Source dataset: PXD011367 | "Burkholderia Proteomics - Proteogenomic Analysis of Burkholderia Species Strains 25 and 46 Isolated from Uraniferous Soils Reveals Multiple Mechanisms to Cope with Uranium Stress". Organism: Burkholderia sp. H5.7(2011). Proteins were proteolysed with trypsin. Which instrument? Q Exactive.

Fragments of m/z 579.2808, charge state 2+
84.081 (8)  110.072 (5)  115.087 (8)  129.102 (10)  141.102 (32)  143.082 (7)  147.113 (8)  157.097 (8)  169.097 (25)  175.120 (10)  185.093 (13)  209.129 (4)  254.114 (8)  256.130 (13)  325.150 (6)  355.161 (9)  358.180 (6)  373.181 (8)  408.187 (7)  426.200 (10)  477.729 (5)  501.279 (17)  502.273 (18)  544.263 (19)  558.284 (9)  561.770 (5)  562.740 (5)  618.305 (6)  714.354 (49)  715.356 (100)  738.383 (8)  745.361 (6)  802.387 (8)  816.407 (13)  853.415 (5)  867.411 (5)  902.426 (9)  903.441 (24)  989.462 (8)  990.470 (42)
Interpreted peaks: y1 175.120; y6 502.273; y8 714.354; y10 902.426; y11 989.462; b2 169.097; b3 256.130; b4-H2O 325.150; b5-H2O 426.200; a2 141.102; int(PDAA) 355.161
Possible identities:
1. APSSTPDAAGGAR 90%
Formula: C46H76N16O19 | Monoisotopic mass: 1156.5473 Da | Mass error: -0.2 ppm | Share of listed intensity explained: 33%